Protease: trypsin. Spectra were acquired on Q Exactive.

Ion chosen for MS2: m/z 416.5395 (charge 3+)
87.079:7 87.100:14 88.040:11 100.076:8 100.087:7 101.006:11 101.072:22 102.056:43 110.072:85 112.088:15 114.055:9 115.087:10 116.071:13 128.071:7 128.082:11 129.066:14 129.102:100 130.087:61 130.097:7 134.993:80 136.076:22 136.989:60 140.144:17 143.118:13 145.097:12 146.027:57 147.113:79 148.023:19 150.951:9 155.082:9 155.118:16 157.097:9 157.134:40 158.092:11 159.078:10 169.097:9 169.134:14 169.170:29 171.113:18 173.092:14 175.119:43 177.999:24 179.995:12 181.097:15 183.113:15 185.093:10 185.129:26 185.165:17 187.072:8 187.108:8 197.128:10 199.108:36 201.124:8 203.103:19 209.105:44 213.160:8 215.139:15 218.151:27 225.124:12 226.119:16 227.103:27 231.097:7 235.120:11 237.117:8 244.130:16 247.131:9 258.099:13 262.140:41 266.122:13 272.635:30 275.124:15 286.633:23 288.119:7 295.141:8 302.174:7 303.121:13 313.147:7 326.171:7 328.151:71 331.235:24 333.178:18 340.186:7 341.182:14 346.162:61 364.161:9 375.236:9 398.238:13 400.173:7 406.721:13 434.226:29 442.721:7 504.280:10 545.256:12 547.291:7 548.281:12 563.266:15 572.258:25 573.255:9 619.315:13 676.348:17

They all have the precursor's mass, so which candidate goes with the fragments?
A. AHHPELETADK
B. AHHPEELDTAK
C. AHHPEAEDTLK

The peptide is AHHPELETADK (A).

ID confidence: very strong, 99%
Peak assignments:
88.040: immonium D
102.056: immonium E
110.072: immonium H
129.102: y1-H2O
130.087: y1-NH3
147.113: y1
209.105: b2
244.130: y2-H2O
262.140: y2
286.633: b5^2
288.119: internal TAD
328.151: b3-H2O
333.178: y3
340.186: internal PEL
346.162: b3
364.161: internal HPE
434.226: y4
442.721: y8-H2O^2
545.256: y5-H2O
563.266: y5
572.258: b5
676.348: y6